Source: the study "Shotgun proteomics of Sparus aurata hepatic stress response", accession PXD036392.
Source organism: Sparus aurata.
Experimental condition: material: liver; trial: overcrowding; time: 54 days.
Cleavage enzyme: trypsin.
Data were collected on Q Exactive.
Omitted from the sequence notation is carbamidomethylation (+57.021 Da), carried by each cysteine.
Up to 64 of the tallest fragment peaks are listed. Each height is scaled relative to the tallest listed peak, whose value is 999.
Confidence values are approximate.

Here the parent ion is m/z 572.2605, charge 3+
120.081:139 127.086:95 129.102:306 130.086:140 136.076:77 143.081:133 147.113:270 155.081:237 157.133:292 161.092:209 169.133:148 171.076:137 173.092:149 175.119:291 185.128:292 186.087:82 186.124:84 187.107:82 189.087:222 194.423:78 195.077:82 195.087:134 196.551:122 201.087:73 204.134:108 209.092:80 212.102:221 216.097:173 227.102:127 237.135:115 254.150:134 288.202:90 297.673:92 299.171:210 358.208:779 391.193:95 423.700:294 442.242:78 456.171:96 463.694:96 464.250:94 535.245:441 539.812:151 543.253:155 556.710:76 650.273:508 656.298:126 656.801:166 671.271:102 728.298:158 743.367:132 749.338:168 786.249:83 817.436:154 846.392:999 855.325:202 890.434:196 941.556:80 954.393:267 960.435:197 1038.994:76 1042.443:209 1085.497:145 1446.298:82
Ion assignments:
y1: 147.113
y3: 358.208
y5^2+: 297.673
y10: 1085.497
y10^2+: 543.253
y12^2+: 656.298
b2: 189.087
y1-H2O: 129.102
y1-NH3: 130.086
b2-H2O: 171.076
a2: 161.092
internal PEGGD: 456.171
imm(F): 120.081
y12^2+ isotope: 656.801
Shortlist:
  TSSQPEGGDFDHVPNK 90%
Calculated mass: 1713.7594 Da
Precursor error: +0.1 ppm
Backbone bonds with an ion: 6 of 15
Protein: Metaxin (MTX1, A0A671WW56)
Location: 254-269
Protein's organism: Sparus aurata
Looks chimeric with: IANPVDGSTDR (2+), giving y1 175.119, b2 185.128, b3 299.171, y3 391.193, y5 535.245, y6 650.273, y7 749.338, y8 846.392, y9 960.435